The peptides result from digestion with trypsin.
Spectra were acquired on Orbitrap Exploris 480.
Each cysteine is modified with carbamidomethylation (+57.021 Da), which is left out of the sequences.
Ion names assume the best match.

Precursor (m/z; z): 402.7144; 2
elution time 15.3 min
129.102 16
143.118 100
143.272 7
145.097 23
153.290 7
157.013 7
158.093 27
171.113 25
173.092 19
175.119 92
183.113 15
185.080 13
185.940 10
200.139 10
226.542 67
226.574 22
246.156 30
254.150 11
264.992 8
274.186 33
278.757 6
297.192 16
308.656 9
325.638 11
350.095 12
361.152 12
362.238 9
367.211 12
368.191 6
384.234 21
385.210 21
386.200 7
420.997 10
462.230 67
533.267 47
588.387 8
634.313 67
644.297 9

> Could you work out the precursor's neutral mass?
Taking the proton mass 1.00728 off the m/z and then multiplying by 2 gives 803.414 Da.

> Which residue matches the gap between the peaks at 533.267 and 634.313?
The two peaks differ by 101.046; this matches threonine (T), residue mass 101.048.

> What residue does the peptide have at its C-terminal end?
Residue: arginine (R).

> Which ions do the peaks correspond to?
y1 at 175.119, y2 at 246.156, y4 at 462.230, y5 at 533.267, y6 at 634.313, b2 at 171.113, y1-NH3 at 158.093, y6-H2O^2 at 308.656, b3-H2O at 254.150, a2 at 143.118, internal TA-CO at 145.097, internal TA at 173.092

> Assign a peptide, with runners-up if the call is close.
GLTASEAR
Match confidence: 98%

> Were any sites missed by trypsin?
None present.

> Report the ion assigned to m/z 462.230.
m/z 462.230: y4, the last 4 residues (SEAR), charge 1+.